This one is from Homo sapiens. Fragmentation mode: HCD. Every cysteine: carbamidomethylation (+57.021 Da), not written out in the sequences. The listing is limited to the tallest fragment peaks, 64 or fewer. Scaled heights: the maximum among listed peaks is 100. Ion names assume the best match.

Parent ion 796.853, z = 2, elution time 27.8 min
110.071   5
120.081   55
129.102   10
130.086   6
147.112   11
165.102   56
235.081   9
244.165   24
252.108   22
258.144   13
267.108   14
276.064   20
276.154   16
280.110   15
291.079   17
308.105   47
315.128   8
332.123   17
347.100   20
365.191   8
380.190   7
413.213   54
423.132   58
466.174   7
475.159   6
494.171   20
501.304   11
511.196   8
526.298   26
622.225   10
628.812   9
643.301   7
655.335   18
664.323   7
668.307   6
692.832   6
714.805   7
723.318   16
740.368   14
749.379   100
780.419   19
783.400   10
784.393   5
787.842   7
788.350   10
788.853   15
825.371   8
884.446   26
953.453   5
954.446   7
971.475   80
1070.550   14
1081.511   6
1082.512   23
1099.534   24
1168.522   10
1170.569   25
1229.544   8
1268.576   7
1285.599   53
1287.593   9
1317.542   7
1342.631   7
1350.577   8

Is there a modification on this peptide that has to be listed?
None.

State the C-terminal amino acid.
Lysine, K.

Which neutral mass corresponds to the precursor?
That works out to 1591.691 Da: (m/z − 1.00728) × 2.

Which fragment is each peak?
immonium H at 110.071 | immonium F at 120.081 | y1-H2O at 129.102 | y1-NH3 at 130.086 | y1 at 147.112 | y2-H2O at 258.144 | internal HE at 267.108 | internal CD at 276.064 | y2 at 276.154 | a2 at 280.110 | b2 at 308.105 | internal DAQ at 315.128 | internal CDA at 347.100 | internal EIH at 380.190 | y3 at 413.213 | b3 at 423.132 | a4 at 466.174 | internal CDAQ at 475.159 | b4 at 494.171 | y4 at 526.298 | b5 at 622.225 | y11++ at 643.301 | y5 at 655.335 | y12++ at 723.318 | y6 at 783.400 | p-H2O++ at 787.842 | p-H2O++ iso1 at 788.350 | p-H2O++ iso2 at 788.853 | y7 at 884.446 | y8-NH3 at 954.446 | y8 at 971.475 | y9-NH3 at 1082.512 | y9 at 1099.534 | y10 at 1170.569 | y11-NH3 at 1268.576 | y11 at 1285.599 | b11 at 1317.542

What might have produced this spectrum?
FCDAQSTQEIHEK
Match confidence: 99%

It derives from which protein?
C-terminal-binding protein 1 (CTBP1, Q13363), residues 53 to 65; it is shared, with other genes numbering 1.

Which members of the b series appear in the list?
b2, b3, b4, b5 and b11.

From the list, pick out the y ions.
y1, y2, y3, y4, y5, y6, y7, y8, y9, y10, y11 and y12.